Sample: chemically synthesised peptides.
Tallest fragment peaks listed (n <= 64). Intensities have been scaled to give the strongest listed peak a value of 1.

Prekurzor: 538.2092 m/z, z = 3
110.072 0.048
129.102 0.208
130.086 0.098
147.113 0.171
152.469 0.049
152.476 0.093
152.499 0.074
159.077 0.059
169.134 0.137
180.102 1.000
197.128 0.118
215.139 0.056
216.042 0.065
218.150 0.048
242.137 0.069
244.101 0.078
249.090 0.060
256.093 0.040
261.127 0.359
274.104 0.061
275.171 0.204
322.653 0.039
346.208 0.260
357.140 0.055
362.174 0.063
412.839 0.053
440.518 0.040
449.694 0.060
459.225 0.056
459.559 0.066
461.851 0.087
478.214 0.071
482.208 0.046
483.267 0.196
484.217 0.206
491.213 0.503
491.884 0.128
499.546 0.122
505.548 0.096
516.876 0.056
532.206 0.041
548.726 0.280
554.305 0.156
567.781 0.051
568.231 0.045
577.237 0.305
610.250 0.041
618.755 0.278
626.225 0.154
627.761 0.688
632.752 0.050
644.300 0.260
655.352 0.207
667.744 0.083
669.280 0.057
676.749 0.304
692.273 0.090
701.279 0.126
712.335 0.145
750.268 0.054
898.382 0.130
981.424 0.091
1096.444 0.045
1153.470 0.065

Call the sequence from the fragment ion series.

The 3+ precursor at m/z 538.2092 corresponds to a neutral mass of 1611.606 Da.

From the C-terminus, the y series, with water plus one proton (19.018) as its origin:
y1 147.113: +128.095 = K
y2 218.150: +71.037 = A
y3 275.171: +57.021 = G
y4 346.208: +71.037 = A
y5 483.267: +137.059 = H
y6 554.305: +71.038 = A
y7 655.352: +101.047 = T
y8 898.382: +243.030 = Y(+79.97)
From the last y ion to the intact peptide (MH+): 714.23 = unidentified residues

From the N-terminus, the b series, with one proton (1.007) as its origin:
b2 261.127: +260.120 = a gap that fits L/I + M(+15.99), or P + Y (order open)
b3 362.174: +101.047 = T

The complement of y 898.382 lies 353.06 from b 362.174: unidentified residues

These steps get as far as <260.120>T<353.06>Y[Phospho]TAHAGAK, leaving the gaps open.

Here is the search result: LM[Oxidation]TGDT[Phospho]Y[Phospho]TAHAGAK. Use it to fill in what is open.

260.120 Da is LM[Oxidation], whose residues add up to 260.119.
353.06 Da is GDT[Phospho], whose residues add up to 353.062.
The peptide's calculated mass is 1611.604 Da.

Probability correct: 98%
Peak labels: Imm-H (110.072), y1-H2O (129.102), y1-NH3 (130.086), y1 (147.113), int(TG) (159.077), b2-CH4SO (197.128), Imm-Y(ph) (216.042), y2 (218.150), y5^2 (242.137), int(M[Oxidation]T) (249.090), int(TGD-H2O) (256.093), b2 (261.127), int(TGD) (274.104), y3 (275.171), y4 (346.208), b3 (362.174), y8^2 (449.694), y5 (483.267), y9-H3PO4^2 (491.213), precursor-H3PO4^3 (505.548), precursor-CH4SO^3 (516.876), precursor-H2O^3 (532.206), y10-H3PO4^2 (548.726), y6 (554.305), y11-H3PO4^2 (577.237), y11^2 (626.225), y12-H3PO4^2 (627.761), y7 (655.352), y12-H2O^2 (667.744), y12^2 (676.749), y13-H3PO4^2 (701.279), y13^2 (750.268), y8 (898.382), y9-H3PO4 (981.424), y10-H3PO4 (1096.444), y11-H3PO4 (1153.470)